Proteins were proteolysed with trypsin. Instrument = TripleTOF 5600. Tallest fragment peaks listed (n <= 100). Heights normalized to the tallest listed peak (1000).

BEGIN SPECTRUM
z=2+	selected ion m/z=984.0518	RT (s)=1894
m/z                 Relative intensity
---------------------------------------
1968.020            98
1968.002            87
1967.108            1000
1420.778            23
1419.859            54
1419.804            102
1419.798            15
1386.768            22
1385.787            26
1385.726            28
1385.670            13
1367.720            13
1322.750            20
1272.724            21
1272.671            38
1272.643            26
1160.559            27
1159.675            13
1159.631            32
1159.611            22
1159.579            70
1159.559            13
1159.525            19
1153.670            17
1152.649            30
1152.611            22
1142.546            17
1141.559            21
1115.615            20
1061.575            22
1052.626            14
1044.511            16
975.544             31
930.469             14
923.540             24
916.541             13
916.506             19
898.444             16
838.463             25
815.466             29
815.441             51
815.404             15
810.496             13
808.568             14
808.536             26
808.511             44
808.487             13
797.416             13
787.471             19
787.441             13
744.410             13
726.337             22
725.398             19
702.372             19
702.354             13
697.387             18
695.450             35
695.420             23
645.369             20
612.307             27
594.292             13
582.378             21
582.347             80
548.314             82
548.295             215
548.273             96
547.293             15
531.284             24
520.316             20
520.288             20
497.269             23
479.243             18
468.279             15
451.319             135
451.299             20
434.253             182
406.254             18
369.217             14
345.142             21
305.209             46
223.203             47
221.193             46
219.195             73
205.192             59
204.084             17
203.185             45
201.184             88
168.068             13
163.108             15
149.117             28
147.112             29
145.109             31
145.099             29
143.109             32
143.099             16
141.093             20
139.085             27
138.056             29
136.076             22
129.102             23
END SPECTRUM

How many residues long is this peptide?
A total of 12 residues.

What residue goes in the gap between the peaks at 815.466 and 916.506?
Delta = 101.040; match: threonine (T) (residue mass 101.048).

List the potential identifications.
(itraq8)-ENPGLTQDIIMK(itraq8) - very high

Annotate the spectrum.
451.319 → y1
582.347 → y2
695.450 → y3
808.536 → y4
923.540 → y5
1152.649 → y7
1322.750 → y9
1419.804 → y10
434.253 → b1
548.295 → b2
702.372 → b4
815.466 → b5
916.506 → b6
1159.579 → b8
1272.671 → b9
1141.559 → b8-H2O
1142.546 → b8-NH3
406.254 → a1
975.544 → p-NH3++
1967.108 → p
345.142 → int TQD
497.269 → int PGLTQ
305.209 → tag ion

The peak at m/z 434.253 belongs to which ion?
m/z 434.253, ion b1, the first residue (E), charge 1+.

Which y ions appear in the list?
y1, y2, y3, y4, y5, y7, y9 and y10.

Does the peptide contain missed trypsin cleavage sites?
It has none.